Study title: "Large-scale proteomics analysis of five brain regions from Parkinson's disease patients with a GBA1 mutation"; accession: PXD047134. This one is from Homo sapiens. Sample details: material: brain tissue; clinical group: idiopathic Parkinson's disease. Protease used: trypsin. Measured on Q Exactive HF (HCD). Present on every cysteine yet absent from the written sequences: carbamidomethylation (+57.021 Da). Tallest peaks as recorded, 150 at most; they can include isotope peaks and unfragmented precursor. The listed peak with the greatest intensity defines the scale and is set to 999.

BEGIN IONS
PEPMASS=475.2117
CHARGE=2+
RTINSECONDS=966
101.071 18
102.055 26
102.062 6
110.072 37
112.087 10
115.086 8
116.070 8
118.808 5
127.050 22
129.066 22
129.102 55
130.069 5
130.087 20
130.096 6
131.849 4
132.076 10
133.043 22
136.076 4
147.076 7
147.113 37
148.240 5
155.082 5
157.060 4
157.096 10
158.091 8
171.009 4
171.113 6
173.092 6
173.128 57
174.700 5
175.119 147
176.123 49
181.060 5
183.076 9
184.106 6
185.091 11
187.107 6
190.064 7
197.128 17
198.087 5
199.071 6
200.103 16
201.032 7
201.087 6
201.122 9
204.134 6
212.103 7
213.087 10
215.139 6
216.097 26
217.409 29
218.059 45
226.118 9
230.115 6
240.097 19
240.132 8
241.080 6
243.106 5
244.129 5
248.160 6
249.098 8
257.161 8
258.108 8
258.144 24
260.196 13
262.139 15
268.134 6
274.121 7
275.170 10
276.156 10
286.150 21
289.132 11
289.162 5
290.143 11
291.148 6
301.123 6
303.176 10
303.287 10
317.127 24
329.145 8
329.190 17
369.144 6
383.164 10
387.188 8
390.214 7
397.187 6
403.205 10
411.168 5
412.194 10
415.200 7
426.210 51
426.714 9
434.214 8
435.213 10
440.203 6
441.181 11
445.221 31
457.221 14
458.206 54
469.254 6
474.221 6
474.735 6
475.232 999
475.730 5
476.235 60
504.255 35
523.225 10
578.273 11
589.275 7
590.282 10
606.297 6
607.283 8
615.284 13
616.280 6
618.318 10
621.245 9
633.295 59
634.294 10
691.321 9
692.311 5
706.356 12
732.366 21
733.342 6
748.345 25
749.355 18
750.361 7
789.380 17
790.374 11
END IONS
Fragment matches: 175.119 is y1 +R; 289.162 is y2 +N; 403.205 is y3 +N; 504.255 is y4 +T; 633.295 is y5 +E; 732.366 is y6 +V; 789.380 is y7 +G; 218.059 is b2 +CG; 317.127 is b3 +V; 158.091 is y1-NH3; 615.284 is y5-H2O; 133.043 is a1; 190.064 is a2; 289.132 is a3; 387.188 is GVET internal; 102.055 is immonium E; 112.087 is immonium R-NH3; 176.123 is y1 isotope; 634.294 is y5 isotope
Interpretation: CGVETNNR - 99%
Mods: only the fixed ones
Calculated mass: 948.4083 Da
Precursor error: +0.5 ppm
Intensity explained: 18%
Protein match: Rabphilin-3A (RPH3A, Q9Y2J0)
Organism: Homo sapiens